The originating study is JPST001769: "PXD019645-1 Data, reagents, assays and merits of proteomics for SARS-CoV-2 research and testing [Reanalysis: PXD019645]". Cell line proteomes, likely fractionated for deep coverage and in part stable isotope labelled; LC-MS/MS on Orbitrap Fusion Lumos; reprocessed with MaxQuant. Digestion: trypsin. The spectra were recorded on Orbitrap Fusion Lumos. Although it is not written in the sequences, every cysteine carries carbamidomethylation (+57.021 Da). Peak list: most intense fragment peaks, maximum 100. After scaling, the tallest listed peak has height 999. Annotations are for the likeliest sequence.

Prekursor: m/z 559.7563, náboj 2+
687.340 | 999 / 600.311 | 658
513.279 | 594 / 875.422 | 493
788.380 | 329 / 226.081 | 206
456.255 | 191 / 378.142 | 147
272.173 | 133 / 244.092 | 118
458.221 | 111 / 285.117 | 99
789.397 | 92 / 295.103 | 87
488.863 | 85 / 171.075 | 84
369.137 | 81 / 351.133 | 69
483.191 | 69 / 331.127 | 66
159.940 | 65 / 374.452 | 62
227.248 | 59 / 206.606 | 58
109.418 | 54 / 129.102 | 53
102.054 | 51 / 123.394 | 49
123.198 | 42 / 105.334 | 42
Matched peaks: y2 +PR = 272.173 | y4 +PS = 456.255 | y5 +G = 513.279 | y6 +S = 600.311 | y7 +S = 687.340 | y8 +T = 788.380 | y9 +S = 875.422 | b2 +EN = 244.092 | b3 +S = 331.127 | b2-H2O = 226.081 | a1 = 102.054
ID: ENSTSSGPSPR [near certain]
Formula: C43H71N15O20 | Mass error: -1.7 ppm | Intensity explained: 73% | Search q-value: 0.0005